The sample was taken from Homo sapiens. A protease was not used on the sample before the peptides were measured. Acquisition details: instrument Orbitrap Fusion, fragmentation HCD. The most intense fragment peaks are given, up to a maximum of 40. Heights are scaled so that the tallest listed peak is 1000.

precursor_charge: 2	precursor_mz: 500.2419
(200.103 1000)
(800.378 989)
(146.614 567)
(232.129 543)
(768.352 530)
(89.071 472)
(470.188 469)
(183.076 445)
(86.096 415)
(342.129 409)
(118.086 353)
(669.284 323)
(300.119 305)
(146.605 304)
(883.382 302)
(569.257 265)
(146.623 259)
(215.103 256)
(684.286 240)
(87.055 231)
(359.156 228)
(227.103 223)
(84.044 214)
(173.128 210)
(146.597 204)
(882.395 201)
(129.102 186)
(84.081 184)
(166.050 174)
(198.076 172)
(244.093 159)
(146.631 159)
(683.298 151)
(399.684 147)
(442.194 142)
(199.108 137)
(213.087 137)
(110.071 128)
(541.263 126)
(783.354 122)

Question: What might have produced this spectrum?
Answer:
  AQPEDQVNV: 99%

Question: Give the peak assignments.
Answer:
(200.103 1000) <b2>
(800.378 989) <y7>
(146.614 567) <?>
(232.129 543) <y2>
(768.352 530) <b7>
(89.071 472) <?>
(470.188 469) <internal QPED>
(183.076 445) <b2-NH3>
(86.096 415) <?>
(342.129 409) <internal PED>
(118.086 353) <y1>
(669.284 323) <b6>
(300.119 305) <?>
(146.605 304) <?>
(883.382 302) <?>
(569.257 265) <internal PEDQV>
(146.623 259) <?>
(215.103 256) <y2-NH3>
(684.286 240) <?>
(87.055 231) <immonium N>
(359.156 228) <?>
(227.103 223) <?>
(84.044 214) <immonium E-H2O>
(173.128 210) <?>
(146.597 204) <?>
(882.395 201) <b8>
(129.102 186) <?>
(84.081 184) <?>
(166.050 174) <?>
(198.076 172) <?>
(244.093 159) <?>
(146.631 159) <?>
(683.298 151) <internal PEDQVN>
(399.684 147) <?>
(442.194 142) <?>
(199.108 137) <?>
(213.087 137) <?>
(110.071 128) <?>
(541.263 126) <?>
(783.354 122) <y7-NH3>

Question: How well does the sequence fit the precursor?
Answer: That is an error of +2.4 ppm, since the calculated m/z is 500.2407.

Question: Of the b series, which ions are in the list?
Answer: b2, b6, b7 and b8.

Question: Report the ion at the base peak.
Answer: m/z 200.103 is labelled b2, which refers to the first 2 residues (AQ), charge 1+.